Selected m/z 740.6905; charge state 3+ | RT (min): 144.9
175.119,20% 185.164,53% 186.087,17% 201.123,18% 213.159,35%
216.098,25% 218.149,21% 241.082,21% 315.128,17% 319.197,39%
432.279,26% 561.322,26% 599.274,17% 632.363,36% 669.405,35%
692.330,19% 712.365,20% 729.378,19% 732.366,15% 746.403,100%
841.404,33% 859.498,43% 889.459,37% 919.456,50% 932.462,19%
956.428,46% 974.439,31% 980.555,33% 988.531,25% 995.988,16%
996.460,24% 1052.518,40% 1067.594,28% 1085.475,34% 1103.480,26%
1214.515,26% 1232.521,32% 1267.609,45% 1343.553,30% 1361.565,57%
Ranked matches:
* ETTERLEDEEEINAELTAK [near certain]
Theoretical neutral mass: 2219.0441 Da | Precursor error: +2.5 ppm | Bonds covered: 10 of 18 | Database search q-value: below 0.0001 | Measured neutral mass: 2219.050 Da | Order taken from the database: E1-D8, A18-K19
Labelled peaks:
175.119,20%[?] 185.164,53%[?] 186.087,17%[internal NA] 201.123,18%[y2-17] 213.159,35%[?]
216.098,25%[?] 218.149,21%[y2] 241.082,21%[?] 315.128,17%[internal NAE] 319.197,39%[y3]
432.279,26%[y4] 561.322,26%[y5] 599.274,17%[b5-18] 632.363,36%[y6] 669.405,35%[?]
692.330,19%[?] 712.365,20%[b6-18] 729.378,19%[y7-17] 732.366,15%[?] 746.403,100%[y7]
841.404,33%[b7-18] 859.498,43%[?] 889.459,37%[?] 919.456,50%[?] 932.462,19%[?]
956.428,46%[b8-18] 974.439,31%[b8] 980.555,33%[?] 988.531,25%[y9] 995.988,16%[?]
996.460,24%[?] 1052.518,40%[?] 1067.594,28%[?] 1085.475,34%[b9-18] 1103.480,26%[b9]
1214.515,26%[b10-18] 1232.521,32%[b10] 1267.609,45%[?] 1343.553,30%[b11-18] 1361.565,57%[b11]

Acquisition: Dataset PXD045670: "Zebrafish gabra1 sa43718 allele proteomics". The sample is from Danio rerio. The sample: material: whole brain homogenate. The enzyme used for digestion was trypsin. Measurements were performed with Q Exactive as the instrument.